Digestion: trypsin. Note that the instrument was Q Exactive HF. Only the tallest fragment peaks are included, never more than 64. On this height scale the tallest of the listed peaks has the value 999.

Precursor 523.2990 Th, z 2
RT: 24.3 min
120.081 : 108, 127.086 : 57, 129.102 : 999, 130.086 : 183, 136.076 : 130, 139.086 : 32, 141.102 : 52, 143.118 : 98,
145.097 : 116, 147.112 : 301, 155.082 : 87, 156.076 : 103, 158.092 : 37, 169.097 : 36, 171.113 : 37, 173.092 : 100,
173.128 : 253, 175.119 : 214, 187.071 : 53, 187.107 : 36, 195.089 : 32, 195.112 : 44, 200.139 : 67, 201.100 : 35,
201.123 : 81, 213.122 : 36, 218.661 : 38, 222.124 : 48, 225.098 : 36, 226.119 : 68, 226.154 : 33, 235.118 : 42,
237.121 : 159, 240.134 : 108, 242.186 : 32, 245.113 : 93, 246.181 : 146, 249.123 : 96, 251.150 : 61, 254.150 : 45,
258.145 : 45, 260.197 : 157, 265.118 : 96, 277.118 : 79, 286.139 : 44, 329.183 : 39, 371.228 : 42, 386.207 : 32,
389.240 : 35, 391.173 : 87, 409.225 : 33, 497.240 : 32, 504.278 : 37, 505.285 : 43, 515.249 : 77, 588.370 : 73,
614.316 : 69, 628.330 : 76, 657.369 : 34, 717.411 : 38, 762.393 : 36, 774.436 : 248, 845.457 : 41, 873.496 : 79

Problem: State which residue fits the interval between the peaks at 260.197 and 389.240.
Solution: Observed 129.043, residue mass 129.043, matched to glutamate (E).

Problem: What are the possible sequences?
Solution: ATVGEAKELK (almost certain, 99%)

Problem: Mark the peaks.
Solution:
m/z 129.102: y1-H2O+
m/z 147.112: y1+
m/z 774.436: y7+
m/z 130.086: y1-NH3+
m/z 260.197: y2+
m/z 145.097: a2+
m/z 240.134: TVG-H2O internal
m/z 173.092: b2+
m/z 155.082: b2-H2O+
m/z 873.496: y8+
m/z 588.370: y5+
m/z 254.150: b3-H2O+
m/z 258.145: TVG internal
m/z 286.139: VGE internal
m/z 371.228: y3-H2O+
m/z 329.183: b4+
m/z 717.411: y6+
m/z 389.240: y3+
m/z 242.186: y2-H2O+